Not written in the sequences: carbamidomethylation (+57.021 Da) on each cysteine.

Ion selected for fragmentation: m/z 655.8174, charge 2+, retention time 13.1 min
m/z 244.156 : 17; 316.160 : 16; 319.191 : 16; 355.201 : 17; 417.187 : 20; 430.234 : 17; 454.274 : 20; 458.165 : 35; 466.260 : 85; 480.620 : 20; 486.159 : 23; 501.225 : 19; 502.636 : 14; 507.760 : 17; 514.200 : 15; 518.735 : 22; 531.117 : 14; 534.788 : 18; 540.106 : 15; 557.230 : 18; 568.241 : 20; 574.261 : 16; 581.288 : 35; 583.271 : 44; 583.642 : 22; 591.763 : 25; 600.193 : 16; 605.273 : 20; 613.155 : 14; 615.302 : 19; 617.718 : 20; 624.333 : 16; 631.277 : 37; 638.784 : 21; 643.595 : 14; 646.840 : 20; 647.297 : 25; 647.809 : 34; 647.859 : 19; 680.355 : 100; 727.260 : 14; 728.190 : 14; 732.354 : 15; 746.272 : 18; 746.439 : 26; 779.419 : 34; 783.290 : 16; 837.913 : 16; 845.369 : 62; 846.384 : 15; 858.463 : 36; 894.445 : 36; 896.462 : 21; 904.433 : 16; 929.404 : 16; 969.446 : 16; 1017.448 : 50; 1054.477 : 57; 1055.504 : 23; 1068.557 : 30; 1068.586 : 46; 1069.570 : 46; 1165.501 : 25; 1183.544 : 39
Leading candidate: KQCDVVDTAFK (prob. 0.99)
Calculated monoisotopic mass: 1309.6336 Da; Error: -10.2 ppm; Intensity explained: 39%; Bonds covered: 8 of 10; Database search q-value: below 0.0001; Observed mass: 1309.620 Da; Stretches of unproven order: T8-A9, F10-K11
Peak labels: 417.187 is b3+, 466.260 is y4+, 514.200 is b4-H2O+, 518.735 is y9-H2O++, 581.288 is y5+, 591.763 is y10++, 631.277 is b5+, 647.297 is precursor-NH3++, 680.355 is y6+, 779.419 is y7+, 845.369 is b7+, 894.445 is y8+, 929.404 is b8-NH3+, 1017.448 is b9+, 1054.477 is y9+, 1165.501 is y10-NH3+

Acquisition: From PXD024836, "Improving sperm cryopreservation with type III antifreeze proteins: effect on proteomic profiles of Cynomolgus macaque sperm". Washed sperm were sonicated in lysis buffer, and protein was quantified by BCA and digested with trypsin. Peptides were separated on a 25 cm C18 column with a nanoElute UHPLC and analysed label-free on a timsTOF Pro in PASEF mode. The sample: organism: Macaca fascicularis; material: sperm. Protease used: trypsin. The data come from timsTOF Pro.